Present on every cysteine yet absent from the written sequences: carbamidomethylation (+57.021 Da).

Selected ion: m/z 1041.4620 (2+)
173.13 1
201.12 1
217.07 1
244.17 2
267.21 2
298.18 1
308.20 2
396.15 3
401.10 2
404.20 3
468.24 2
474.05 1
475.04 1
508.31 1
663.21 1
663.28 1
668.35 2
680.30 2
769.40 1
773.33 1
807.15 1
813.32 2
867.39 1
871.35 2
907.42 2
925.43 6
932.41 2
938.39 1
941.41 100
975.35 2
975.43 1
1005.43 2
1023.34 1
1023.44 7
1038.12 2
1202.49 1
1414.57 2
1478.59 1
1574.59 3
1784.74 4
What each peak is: 244.17 -> y2 | 404.20 -> y3 | 680.30 -> y5 | 907.42 -> y7 | 1414.57 -> y11 | 1574.59 -> y12 | 1784.74 -> y14 | 941.41 -> y15++ | 201.12 -> b2 | 298.18 -> b3 | 508.31 -> b5 | 668.35 -> b6 | 769.40 -> b7 | 663.28 -> y5-NH3 | 1005.43 -> y8-NH3 | 932.41 -> y15-H2O++ | 173.13 -> a2 | 308.20 -> int. IPP
Sequence: SIPPICTCMDQVFECPK (secure)
Modifications: only the fixed ones
Elemental formula: C88H140N22O28S4
Monoisotopic mass: 2080.9090 Da
Error: +0.2 ppm
Bonds covered: 9 of 16
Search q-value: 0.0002
Observed mass: 2080.909 Da
Stretches of unproven order: S1-I2, P4-I5, C8-D10, Q11-V12, F13-E14, P16-K17

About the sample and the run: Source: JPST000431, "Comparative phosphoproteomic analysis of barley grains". The study asks how abscisic acid signalling through protein phosphorylation changes during after-ripening, when barley seed dormancy is lost. Phosphoproteomes of embryos from barley grains were compared. Sample details: organism: Hordeum vulgare; material: seed embryo; extract: phosphopeptide enrichment (HAMMOC). The digest was prepared with trypsin. MS/MS acquired on TripleTOF 5600.